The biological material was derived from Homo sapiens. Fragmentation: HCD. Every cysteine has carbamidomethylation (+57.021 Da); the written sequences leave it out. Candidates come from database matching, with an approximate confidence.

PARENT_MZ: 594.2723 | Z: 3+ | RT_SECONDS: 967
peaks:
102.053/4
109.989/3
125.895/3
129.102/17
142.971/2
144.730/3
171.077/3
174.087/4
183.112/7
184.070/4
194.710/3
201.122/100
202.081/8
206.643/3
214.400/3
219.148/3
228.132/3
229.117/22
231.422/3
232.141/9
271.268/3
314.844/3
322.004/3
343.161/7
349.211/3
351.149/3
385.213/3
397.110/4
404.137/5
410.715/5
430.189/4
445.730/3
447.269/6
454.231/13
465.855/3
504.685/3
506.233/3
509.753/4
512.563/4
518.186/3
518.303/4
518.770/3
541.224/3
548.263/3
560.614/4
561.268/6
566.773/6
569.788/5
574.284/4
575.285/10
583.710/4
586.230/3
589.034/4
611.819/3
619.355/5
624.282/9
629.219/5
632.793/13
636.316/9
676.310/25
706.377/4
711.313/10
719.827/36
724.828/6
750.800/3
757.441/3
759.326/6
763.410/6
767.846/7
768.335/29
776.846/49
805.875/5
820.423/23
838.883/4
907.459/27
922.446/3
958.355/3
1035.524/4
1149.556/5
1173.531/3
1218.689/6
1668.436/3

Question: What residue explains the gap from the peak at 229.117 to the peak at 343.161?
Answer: Gap: 114.044 | Match: asparagine (N) | Residue mass: 114.043

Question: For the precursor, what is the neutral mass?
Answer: Subtract 1.00728 from the m/z and multiply the result by 3: 1779.795 Da.

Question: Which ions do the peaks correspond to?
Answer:
internal-NS-CO: 174.087
internal-NS-H2O: 184.070
a2: 201.122
internal-NS: 202.081
internal-LN: 228.132
b2: 229.117
y2: 232.141
b3: 343.161
internal-NSSD: 404.137
y9++: 410.715
b4: 430.189
y4: 447.269
y10++: 454.231
y11-NH3++: 509.753
y5: 518.303
y12-NH3++: 566.773
y12++: 575.285
y6: 619.355
y13-NH3++: 624.282
y13++: 632.793
y14++: 676.310
y7: 706.377
y15-NH3++: 711.313
y15++: 719.827
y8: 763.410
y16-H2O++: 767.846
y16-NH3++: 768.335
y16++: 776.846
y9: 820.423
y10: 907.459
y11: 1035.524
y12: 1149.556

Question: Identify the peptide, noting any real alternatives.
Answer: DLNSSDNQSGGSTASKGR, probability 99%